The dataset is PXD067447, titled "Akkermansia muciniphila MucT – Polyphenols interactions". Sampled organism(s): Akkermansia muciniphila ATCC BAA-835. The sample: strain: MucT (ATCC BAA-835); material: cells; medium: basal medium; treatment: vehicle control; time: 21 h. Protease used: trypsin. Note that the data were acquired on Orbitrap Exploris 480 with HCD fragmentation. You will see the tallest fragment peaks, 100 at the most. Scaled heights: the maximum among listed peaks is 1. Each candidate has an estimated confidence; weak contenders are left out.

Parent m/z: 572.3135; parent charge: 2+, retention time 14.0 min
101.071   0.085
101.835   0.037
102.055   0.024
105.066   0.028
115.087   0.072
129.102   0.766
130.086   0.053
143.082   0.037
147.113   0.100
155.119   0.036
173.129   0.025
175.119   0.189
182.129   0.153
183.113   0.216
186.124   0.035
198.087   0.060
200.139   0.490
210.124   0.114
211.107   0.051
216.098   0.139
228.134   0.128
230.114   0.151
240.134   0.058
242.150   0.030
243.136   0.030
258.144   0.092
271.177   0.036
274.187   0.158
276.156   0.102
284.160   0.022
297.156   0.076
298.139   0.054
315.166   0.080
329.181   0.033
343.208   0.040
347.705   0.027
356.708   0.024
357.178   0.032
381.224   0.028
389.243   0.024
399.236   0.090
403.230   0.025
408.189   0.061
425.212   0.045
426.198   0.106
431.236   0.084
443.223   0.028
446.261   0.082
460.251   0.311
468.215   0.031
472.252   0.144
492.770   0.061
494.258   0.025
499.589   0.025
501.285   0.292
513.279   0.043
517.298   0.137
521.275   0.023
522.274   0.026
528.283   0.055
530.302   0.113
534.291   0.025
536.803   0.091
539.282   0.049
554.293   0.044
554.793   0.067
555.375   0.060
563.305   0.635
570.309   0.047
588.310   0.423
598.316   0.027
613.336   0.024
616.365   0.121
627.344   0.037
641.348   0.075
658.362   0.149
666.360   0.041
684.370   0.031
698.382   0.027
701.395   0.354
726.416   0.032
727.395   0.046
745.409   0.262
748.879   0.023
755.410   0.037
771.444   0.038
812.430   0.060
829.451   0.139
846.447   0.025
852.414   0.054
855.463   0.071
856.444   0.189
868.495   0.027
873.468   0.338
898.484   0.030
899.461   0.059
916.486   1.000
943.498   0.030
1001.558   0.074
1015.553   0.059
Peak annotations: 175.119 y1; 274.187 y2; 403.230 y3; 460.251 y4; 588.310 y5; 701.395 y6; 829.451 y7; 916.486 y8; 1015.553 y9; 228.134 b2; 315.166 b3; 443.223 b4; 684.370 b6; 812.430 y7-NH3; 899.461 y8-NH3; 210.124 b2-H2O; 211.107 b2-NH3; 297.156 b3-H2O; 298.139 b3-NH3; 425.212 b4-H2O; 426.198 b4-NH3; 539.282 b5-NH3; 666.360 b6-H2O; 852.414 b8-H2O; 101.071 a1; 200.139 a2; 563.305 parent-H2O^2; 198.087 internal-SQ-H2O; 216.098 internal-SQ; 242.150 internal-QL; 329.181 internal-SQL; 102.055 immonium E
Best candidate: QVSQLQGEVR - 99%
PTMs: none | Error: +7.0 ppm | From protein: Uncharacterized protein (Amuc_1426, B2UKX5) | Taxon: Akkermansia muciniphila | Measured neutral mass: 1142.612 Da